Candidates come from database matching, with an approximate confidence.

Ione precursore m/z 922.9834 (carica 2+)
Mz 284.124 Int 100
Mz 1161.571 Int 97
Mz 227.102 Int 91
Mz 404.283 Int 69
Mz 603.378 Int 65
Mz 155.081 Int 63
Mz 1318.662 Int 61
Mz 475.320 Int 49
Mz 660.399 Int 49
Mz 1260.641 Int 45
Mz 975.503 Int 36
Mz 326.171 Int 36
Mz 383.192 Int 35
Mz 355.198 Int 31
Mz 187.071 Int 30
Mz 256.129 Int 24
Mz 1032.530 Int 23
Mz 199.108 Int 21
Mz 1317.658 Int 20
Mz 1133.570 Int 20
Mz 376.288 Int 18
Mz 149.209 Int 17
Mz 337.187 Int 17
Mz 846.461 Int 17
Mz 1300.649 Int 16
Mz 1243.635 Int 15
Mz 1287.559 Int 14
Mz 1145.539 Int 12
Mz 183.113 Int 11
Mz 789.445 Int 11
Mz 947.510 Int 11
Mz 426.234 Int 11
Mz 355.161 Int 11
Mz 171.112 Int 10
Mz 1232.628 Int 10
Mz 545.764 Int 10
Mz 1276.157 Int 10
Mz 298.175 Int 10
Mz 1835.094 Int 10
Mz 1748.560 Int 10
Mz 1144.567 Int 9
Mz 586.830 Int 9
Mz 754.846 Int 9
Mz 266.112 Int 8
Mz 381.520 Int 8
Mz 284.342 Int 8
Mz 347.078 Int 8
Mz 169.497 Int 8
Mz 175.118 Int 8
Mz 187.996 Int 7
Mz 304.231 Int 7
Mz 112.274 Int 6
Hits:
- (tmtpro)-VAQGQ(deam)GEGEVGPEVAL (99%)
Modified residues: a TMTpro tag on the N-terminus and deamidation on Q5; Elemental formula: C73[13C]7H130N18[15N]2O29; Calculated mass: 1843.9488 Da; Precursor mass error: +1.9 ppm; Intensity explained: 71%; Cleavages seen: 11 of 15; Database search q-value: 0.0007; Protein match: NADH dehydrogenase [ubiquinone] 1 beta subcomplex subunit 7 (Ndufb7, Q9CR61); Protein positions: 122-137; Species: Mus musculus; Residues whose order the peaks leave open: P12-L16
Fragment matches:
- 284.124: int. GPE
- 1161.571: b9+
- 227.102: int. PE
- 404.283: b1+
- 603.378: b3+
- 155.081: int. GP
- 475.320: b2+
- 660.399: b4+
- 1260.641: b10+
- 975.503: b7+
- 326.171: int. PEV
- 383.192: int. EVGP
- 187.071: int. GQ(deam)
- 1032.530: b8+
- 199.108: int. PE-CO
- 1317.658: b11+
- 1133.570: a9+
- 376.288: a1+
- 846.461: b6+
- 789.445: b5+
- 947.510: a7+
- 171.112: int. VA
- 266.112: int. GPE-H2O

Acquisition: The sample comes from Mus musculus. Conditions of this sample: strain: C57BL/6J; genotype: wild type; mixed in run: ages 6, 15, 24 and 30 months. Digested with trypsin. Mass spectrometer: Orbitrap Fusion Lumos.